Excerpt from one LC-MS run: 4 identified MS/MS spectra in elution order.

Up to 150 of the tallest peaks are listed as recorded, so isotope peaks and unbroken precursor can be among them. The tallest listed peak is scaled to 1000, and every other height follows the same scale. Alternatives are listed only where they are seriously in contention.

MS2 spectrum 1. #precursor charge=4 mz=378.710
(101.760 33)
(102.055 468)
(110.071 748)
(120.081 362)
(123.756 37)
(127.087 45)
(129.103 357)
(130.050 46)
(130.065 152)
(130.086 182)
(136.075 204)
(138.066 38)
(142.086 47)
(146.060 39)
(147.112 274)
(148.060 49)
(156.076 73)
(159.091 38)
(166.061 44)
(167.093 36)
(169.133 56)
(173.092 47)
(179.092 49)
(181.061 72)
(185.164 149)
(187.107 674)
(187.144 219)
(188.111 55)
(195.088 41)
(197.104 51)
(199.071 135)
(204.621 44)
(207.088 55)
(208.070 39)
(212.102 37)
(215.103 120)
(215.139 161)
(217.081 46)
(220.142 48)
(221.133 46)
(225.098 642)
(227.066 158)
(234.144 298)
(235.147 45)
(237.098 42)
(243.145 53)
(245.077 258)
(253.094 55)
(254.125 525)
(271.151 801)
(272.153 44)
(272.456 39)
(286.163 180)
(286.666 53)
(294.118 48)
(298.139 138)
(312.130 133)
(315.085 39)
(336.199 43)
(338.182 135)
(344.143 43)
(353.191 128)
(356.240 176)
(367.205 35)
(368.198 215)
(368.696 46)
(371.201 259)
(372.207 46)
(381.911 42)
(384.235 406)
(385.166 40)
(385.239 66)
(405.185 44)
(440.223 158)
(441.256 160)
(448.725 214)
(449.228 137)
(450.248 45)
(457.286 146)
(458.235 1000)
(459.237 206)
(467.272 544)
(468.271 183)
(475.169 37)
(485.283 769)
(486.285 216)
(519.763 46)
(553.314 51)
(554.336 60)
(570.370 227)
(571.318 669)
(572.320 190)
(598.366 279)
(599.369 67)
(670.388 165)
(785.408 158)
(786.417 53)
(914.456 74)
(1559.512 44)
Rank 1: NRITLEDVISHSK
Confidence: firm, 99%
Assigned peaks: 102.055 (immonium E), 110.071 (immonium H), 129.103 (y1-H2O), 130.086 (y1-NH3), 147.112 (y1), 187.107 (internal DV-CO), 187.144 (internal IT-CO), 188.111 (internal DV-CO isotope), 197.104 (internal SH-CO), 207.088 (internal SH-H2O), 215.103 (internal DV), 215.139 (internal IT), 217.081 (internal ED-CO), 225.098 (internal SH), 227.066 (internal ED-H2O), 234.144 (y2), 235.147 (y2 isotope), 243.145 (b4²⁺), 245.077 (internal ED), 254.125 (b2-NH3), 271.151 (b2), 272.153 (b2 isotope), 286.163 (y5²⁺), 286.666 (y5²⁺ isotope), 294.118 (internal SHS-H2O), 312.130 (internal SHS), 338.182 (internal ISH), 344.143 (internal EDV), 353.191 (y3-H2O), 356.240 (a3), 367.205 (b3-NH3), 371.201 (y3), 372.207 (y3 isotope), 384.235 (b3), 385.239 (b3 isotope), 440.223 (y4-H2O), 448.725 (y8-H2O²⁺), 449.228 (y8-H2O²⁺ isotope), 457.286 (a4), 458.235 (y4), 459.237 (y4 isotope), 467.272 (b4-H2O), 468.271 (b4-H2O isotope), 485.283 (b4), 486.285 (b4 isotope), 553.314 (y5-H2O), 570.370 (a5), 571.318 (y5), 572.320 (y5 isotope), 598.366 (b5), 599.369 (b5 isotope), 670.388 (y6), 785.408 (y7), 786.417 (y7 isotope), 914.456 (y8)

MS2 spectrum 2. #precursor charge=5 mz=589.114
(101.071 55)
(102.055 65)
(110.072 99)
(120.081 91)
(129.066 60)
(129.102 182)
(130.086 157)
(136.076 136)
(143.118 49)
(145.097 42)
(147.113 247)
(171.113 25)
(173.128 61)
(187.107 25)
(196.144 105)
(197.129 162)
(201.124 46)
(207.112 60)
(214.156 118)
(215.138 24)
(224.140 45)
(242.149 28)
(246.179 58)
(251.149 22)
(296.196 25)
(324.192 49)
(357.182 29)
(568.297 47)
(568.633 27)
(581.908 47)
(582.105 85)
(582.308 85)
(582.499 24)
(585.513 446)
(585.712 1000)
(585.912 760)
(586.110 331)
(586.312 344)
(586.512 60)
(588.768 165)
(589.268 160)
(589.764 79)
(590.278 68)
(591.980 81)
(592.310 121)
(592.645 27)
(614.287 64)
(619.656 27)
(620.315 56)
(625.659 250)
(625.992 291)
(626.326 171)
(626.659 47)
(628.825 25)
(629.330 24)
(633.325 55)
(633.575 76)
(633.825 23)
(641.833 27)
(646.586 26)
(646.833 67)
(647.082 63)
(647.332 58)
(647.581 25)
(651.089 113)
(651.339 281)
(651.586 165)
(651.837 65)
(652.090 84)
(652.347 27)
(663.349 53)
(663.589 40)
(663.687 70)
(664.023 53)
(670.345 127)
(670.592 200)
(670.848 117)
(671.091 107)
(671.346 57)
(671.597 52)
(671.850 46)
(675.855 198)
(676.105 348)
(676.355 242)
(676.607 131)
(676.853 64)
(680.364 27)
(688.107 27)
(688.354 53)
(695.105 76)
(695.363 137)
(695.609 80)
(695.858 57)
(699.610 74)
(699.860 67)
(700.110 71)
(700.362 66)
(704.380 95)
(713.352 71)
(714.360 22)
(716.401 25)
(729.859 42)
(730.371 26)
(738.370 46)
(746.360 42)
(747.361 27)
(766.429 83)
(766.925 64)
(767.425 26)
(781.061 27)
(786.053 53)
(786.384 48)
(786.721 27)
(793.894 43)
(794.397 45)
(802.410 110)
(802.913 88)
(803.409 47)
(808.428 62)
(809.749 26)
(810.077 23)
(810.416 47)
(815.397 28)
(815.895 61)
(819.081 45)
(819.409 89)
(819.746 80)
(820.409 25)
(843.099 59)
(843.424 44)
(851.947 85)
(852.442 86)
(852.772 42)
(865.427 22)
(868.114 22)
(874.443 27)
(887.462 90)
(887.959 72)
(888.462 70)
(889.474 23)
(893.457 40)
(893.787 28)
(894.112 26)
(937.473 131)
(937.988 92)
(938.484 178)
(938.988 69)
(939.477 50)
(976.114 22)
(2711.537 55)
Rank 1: QLVAREQEITAVQARMQASYREHVK
Confidence: good, 90%
Assigned peaks: 101.071 (a1), 102.055 (immonium E), 110.072 (immonium H), 129.102 (y1-H2O), 130.086 (y1-NH3), 136.076 (immonium Y), 147.113 (y1), 214.156 (a2), 224.140 (b2-H2O), 242.149 (b2), 246.179 (y2), 324.192 (b3-NH3), 568.297 (y14³⁺), 568.633 (y14³⁺ isotope), 585.513 (parent-H2O⁵⁺), 585.712 (parent-NH3⁵⁺), 585.912 (parent-NH3⁵⁺ isotope), 586.110 (parent-NH3⁵⁺ 2nd isotope), 586.312 (parent-NH3⁵⁺ 3rd isotope), 591.980 (y15³⁺), 592.310 (y15³⁺ isotope), 592.645 (y15³⁺ 2nd isotope), 625.659 (y16³⁺), 625.992 (y16³⁺ isotope), 626.326 (y16³⁺ 2nd isotope), 626.659 (y16³⁺ 3rd isotope), 663.349 (y17³⁺), 663.687 (y17³⁺ isotope), 664.023 (y17³⁺ 2nd isotope), 680.364 (b6-NH3), 704.380 (b19³⁺), 729.859 (y12-NH3²⁺), 738.370 (y12²⁺), 793.894 (y13-NH3²⁺), 794.397 (y13-NH3²⁺ isotope), 802.410 (y13²⁺), 802.913 (y13²⁺ isotope), 803.409 (y13²⁺ 2nd isotope), 808.428 (b7-NH3), 851.947 (y14²⁺), 852.442 (y14²⁺ isotope), 887.462 (y15²⁺), 887.959 (y15²⁺ isotope), 888.462 (y15²⁺ 2nd isotope), 937.473 (b8-NH3), 937.988 (y16²⁺), 938.484 (y24³⁺)

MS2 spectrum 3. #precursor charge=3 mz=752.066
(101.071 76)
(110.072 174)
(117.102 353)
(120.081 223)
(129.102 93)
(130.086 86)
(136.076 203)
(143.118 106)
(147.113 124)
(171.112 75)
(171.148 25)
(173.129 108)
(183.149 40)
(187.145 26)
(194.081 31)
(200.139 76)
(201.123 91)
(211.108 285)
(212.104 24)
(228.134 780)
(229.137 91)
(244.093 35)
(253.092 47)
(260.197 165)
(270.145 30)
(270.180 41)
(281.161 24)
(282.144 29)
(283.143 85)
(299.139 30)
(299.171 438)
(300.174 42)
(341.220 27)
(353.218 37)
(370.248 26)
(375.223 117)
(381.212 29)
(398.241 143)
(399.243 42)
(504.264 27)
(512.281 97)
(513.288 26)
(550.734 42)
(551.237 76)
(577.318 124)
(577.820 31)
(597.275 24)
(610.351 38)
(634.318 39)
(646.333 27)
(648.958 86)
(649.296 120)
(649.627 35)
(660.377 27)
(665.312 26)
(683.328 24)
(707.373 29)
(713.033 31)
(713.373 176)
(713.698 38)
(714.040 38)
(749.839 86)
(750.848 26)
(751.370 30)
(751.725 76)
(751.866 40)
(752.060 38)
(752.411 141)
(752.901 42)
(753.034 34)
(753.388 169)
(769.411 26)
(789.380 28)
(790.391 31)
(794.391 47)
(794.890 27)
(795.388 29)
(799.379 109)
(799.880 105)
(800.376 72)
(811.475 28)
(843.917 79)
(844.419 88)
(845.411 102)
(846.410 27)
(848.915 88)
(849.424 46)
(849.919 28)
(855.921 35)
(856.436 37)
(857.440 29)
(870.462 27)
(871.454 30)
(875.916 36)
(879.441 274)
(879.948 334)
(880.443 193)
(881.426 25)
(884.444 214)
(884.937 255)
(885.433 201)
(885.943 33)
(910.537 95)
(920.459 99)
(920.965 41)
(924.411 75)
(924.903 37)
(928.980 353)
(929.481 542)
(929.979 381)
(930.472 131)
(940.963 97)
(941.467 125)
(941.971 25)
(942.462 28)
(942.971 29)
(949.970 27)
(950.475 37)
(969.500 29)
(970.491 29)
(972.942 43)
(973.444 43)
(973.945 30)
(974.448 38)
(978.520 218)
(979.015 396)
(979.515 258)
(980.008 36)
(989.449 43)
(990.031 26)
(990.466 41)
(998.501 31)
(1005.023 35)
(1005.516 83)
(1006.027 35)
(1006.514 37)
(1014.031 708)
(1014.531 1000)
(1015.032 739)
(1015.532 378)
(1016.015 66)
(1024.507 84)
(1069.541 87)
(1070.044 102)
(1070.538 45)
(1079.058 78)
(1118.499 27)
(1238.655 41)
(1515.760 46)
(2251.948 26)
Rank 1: VQAVVAVARELEAENYHDIK
Confidence: firm, 99%
Assigned peaks: 101.071 (immonium Q), 110.072 (immonium H), 129.102 (y1-H2O), 130.086 (y1-NH3), 136.076 (immonium Y), 143.118 (internal AV-CO), 147.113 (y1), 171.112 (internal AV), 200.139 (a2), 211.108 (b2-NH3), 228.134 (b2), 229.137 (b2 isotope), 244.093 (internal EN), 253.092 (internal HD), 260.197 (y2), 270.180 (internal AVV), 281.161 (b3-H2O), 282.144 (b3-NH3), 299.171 (b3), 300.174 (b3 isotope), 341.220 (internal AVVA), 375.223 (y3), 381.212 (b4-NH3), 398.241 (b4), 399.243 (b4 isotope), 512.281 (y4), 513.288 (y4 isotope), 551.237 (y9-NH3²⁺), 660.377 (b13-NH3²⁺), 752.060 (parent³⁺), 789.380 (y6), 794.391 (y13²⁺), 794.890 (y13²⁺ isotope), 795.388 (y13²⁺ 2nd isotope), 843.917 (y14²⁺), 844.419 (y14²⁺ isotope), 879.441 (y15²⁺), 879.948 (y15²⁺ isotope), 880.443 (y15²⁺ 2nd isotope), 920.459 (y16-NH3²⁺), 920.965 (y16-NH3²⁺ isotope), 928.980 (y16²⁺), 929.481 (y16²⁺ isotope), 929.979 (y16²⁺ 2nd isotope), 930.472 (y16²⁺ 3rd isotope), 969.500 (y17-H2O²⁺), 978.520 (y17²⁺), 979.015 (y17²⁺ isotope), 979.515 (y17²⁺ 2nd isotope), 980.008 (y17²⁺ 3rd isotope), 1005.023 (y18-H2O²⁺), 1005.516 (y18-NH3²⁺), 1014.031 (y18²⁺), 1014.531 (y18²⁺ isotope), 1015.032 (y18²⁺ 2nd isotope), 1015.532 (y18²⁺ 3rd isotope), 1069.541 (y19-NH3²⁺), 1070.044 (y19-NH3²⁺ isotope), 1070.538 (y19-NH3²⁺ 2nd isotope), 1118.499 (y9)

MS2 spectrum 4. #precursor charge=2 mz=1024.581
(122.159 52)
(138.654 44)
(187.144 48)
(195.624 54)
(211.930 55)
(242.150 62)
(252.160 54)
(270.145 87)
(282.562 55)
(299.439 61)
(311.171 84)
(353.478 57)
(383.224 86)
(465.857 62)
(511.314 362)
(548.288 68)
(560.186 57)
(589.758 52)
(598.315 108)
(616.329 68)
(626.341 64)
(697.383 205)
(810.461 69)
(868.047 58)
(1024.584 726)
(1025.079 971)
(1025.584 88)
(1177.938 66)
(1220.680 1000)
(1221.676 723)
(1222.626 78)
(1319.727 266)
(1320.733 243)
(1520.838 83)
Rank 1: ISSIQSIVPALEIAN(+0.98)AHRK
Confidence: good, 90%
Assigned peaks: 242.150 (internal IQ), 270.145 (b3-H2O), 383.224 (b4-H2O), 511.314 (y4), 598.315 (b6-H2O), 616.329 (b6), 626.341 (y5), 697.383 (y6), 810.461 (y7), 1024.584 (parent²⁺), 1025.079 (parent²⁺ isotope), 1025.584 (parent²⁺ 2nd isotope), 1220.680 (y11), 1221.676 (y11 isotope), 1319.727 (y12), 1320.733 (y12 isotope), 1520.838 (b15-NH3)

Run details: The biological source of the sample is Homo sapiens. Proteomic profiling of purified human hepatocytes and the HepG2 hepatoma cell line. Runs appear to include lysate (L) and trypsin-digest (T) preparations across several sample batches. Experimental condition: method: Q Exactive, LC-MS/MS. Proteolytic enzyme: trypsin. Spectra were acquired by HCD fragmentation.